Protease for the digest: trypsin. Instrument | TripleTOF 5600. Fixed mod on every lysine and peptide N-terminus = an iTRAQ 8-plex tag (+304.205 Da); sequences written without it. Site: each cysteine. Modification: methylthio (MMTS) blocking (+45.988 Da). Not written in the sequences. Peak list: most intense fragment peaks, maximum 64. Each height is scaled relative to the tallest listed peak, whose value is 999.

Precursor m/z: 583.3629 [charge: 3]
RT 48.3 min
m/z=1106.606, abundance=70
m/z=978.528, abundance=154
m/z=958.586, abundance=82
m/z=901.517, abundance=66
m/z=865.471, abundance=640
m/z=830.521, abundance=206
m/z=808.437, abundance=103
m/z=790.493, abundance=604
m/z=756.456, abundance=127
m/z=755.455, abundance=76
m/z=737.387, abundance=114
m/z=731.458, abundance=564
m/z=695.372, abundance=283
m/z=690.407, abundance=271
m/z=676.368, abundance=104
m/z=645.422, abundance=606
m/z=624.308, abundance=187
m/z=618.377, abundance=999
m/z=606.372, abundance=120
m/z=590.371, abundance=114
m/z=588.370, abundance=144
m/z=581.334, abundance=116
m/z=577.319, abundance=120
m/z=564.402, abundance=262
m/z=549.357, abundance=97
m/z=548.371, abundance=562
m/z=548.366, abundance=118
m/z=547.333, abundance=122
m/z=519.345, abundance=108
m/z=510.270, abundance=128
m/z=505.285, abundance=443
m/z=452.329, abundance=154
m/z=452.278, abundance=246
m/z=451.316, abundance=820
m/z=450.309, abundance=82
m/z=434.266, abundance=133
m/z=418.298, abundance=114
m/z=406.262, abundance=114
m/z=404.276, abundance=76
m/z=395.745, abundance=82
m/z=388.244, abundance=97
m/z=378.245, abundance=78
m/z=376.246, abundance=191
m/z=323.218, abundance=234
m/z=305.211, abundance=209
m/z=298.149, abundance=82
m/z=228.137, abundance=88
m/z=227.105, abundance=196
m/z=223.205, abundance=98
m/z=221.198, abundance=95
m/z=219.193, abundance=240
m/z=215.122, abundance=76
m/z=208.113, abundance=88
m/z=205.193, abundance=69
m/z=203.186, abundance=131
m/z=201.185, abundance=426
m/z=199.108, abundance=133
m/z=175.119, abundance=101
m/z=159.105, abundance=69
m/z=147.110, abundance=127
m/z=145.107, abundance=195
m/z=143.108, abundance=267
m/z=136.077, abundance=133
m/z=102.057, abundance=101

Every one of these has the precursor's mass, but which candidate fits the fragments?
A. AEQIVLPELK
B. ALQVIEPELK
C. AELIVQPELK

Result: C, AELIVQPELK.

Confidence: secure, 99%
Explained peaks:
m/z 451.32: y1+ +K
m/z 564.40: y2+ +L
m/z 790.49: y4+ +PE
m/z 395.75: y4++
m/z 376.25: b1+ +A
m/z 505.29: b2+ +E
m/z 618.38: b3+ +L
m/z 731.46: b4+ +I
m/z 830.52: b5+ +V
m/z 958.59: b6+ +Q
m/z 901.52: y5-NH3+
m/z 590.37: a3+
m/z 305.21: whole tag